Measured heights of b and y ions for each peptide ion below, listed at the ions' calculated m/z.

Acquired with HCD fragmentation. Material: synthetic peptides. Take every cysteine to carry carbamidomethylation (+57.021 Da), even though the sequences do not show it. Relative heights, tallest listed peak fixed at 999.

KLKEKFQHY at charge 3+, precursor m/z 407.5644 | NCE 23
182.081 (299)[y1] 242.186 (46)[b2] 297.637 (63)[y4^2+] 314.213 (90)[b5^2+] 319.140 (73)[y2] 361.685 (63)[y5^2+]
490.253 (355)[y7^2+] 499.324 (34)[b4] 520.306 (554)[b8^2+] 546.795 (999)[y8^2+] 594.267 (172)[y4] 851.405 (55)[y6]

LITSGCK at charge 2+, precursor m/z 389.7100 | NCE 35
147.113 (477)[y1] 227.175 (137)[b2] 307.143 (286)[y2] 364.165 (350)[y3] 451.197 (316)[y4] 552.245 (999)[y5]
665.329 (145)[y6]

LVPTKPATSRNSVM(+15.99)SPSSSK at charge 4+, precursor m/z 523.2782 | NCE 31
147.113 (27)[y1] 213.160 (199)[b2] 234.145 (20)[y2] 253.134 (21)[y5^2+] 321.177 (8)[y3] 370.168 (9)[y7^2+]
408.209 (13)[y4] 419.702 (6)[y8^2+] 505.262 (73)[y5] 517.919 (32)[y15^3+] 560.618 (129)[y16^3+] 592.294 (61)[y6]
594.300 (20)[y17^3+] 626.651 (999)[y18^3+] 641.806 (14)[y12^2+] 659.674 (18)[y19^3+] 692.330 (29)[y13^2+] 727.849 (31)[y14^2+]
739.329 (33)[y7] 776.375 (684)[y15^2+] 840.423 (86)[y16^2+] 890.947 (51)[y17^2+]

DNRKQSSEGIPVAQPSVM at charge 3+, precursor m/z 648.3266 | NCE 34
150.058 (672)[y1] 230.077 (27)[b2] 249.127 (535)[y2] 336.159 (85)[y3] 386.178 (63)[b3] 433.212 (723)[y4]
473.223 (53)[b8^2+] 501.734 (176)[b9^2+] 514.273 (31)[b4] 558.276 (999)[b10^2+] 606.802 (540)[b11^2+] 642.332 (528)[b5]
656.336 (823)[b12^2+] 691.855 (441)[b13^2+] 729.364 (68)[b6] 755.884 (335)[b14^2+] 816.396 (83)[b7] 945.438 (123)[b8]
1002.460 (145)[b9] 1115.544 (709)[b10]

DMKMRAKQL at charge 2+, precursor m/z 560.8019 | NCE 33
132.102 (222)[y1] 260.160 (162)[y2] 437.768 (494)[y7^2+] 495.255 (918)[b8^2+] 503.288 (460)[y8^2+] 615.394 (172)[y5]
746.434 (999)[y6] 861.443 (632)[b7] 874.529 (494)[y7]